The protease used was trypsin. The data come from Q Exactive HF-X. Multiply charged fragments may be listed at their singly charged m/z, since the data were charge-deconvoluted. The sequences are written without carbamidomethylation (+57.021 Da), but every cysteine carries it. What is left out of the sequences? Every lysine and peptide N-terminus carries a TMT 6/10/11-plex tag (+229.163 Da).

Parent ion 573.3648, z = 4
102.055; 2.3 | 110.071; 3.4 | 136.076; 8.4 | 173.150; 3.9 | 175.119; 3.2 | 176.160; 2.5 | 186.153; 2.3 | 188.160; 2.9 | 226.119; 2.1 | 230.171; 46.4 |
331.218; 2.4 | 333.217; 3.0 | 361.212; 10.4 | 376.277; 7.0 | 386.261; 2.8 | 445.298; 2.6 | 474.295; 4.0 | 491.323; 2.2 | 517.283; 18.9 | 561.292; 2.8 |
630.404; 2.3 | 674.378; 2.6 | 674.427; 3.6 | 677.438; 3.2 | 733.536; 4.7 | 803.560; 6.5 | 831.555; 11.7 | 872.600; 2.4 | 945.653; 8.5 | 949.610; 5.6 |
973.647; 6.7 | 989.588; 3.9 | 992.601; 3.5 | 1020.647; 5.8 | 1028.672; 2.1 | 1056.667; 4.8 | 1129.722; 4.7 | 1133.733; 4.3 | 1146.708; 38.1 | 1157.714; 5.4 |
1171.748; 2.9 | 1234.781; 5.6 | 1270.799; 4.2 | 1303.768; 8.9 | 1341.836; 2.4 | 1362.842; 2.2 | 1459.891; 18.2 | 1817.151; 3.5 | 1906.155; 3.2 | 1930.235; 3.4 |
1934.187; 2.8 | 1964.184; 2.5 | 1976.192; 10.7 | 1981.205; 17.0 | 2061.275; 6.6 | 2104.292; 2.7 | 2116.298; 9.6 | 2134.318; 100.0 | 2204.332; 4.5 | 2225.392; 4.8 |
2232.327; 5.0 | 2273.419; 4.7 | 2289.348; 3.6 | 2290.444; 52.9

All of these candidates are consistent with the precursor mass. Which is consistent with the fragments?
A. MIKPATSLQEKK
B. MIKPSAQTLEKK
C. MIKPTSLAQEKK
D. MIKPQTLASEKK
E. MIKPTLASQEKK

D, which is MIKPQTLASEKK.

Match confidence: 0.99
Peak identities:
- y1, 376.277
- y2, 733.536
- y4, 949.610
- y5, 1020.647
- y6, 1133.733
- y7, 1234.781
- y8, 1362.842
- y9, 1459.891
- y10, 1817.151
- y11, 1930.235
- b1, 361.212
- b2, 474.295
- b3, 831.555
- b5, 1056.667
- b6, 1157.714
- b7, 1270.799
- b8, 1341.836
- a1, 333.217
- a3, 803.560
- a5, 1028.672
- a6, 1129.722
- precursor, 2290.444
- E immonium, 102.055
- whole tag, 230.171